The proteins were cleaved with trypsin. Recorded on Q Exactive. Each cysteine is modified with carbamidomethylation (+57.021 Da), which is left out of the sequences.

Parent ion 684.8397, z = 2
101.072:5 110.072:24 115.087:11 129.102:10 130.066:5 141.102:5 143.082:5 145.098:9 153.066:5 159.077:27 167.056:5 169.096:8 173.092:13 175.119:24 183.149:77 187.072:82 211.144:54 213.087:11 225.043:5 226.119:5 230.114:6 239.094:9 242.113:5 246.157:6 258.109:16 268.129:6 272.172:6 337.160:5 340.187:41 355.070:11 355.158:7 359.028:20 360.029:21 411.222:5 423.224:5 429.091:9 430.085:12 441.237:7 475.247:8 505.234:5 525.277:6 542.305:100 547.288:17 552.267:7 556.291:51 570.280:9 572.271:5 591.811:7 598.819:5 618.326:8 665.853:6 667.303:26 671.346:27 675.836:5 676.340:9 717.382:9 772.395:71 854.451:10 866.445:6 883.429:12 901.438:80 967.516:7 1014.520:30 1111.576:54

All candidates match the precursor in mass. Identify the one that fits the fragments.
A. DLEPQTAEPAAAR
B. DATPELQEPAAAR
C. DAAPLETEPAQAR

C, sequence DAAPLETEPAQAR.

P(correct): 0.99
Assigned peaks:
ion	m/z
imm Q	101.07
int AA-CO	115.09
int AP-CO	141.10
int AA	143.08
a2	159.08
int AP	169.10
y1	175.12
int PL-CO	183.15
b2	187.07
int PL	211.14
a3	230.11
y2	246.16
b3	258.11
int PLE	340.19
b4	355.16
int APLE	411.22
int PLET	441.24
y5-NH3	525.28
y5	542.31
y10-H2O 2+	547.29
y10 2+	556.29
int PLETE	570.28
y11 2+	591.81
y12-H2O 2+	618.33
y6	671.35
parent-H2O 2+	675.84
y7	772.40
y8-H2O	883.43
y8	901.44
y9	1014.52
y10	1111.58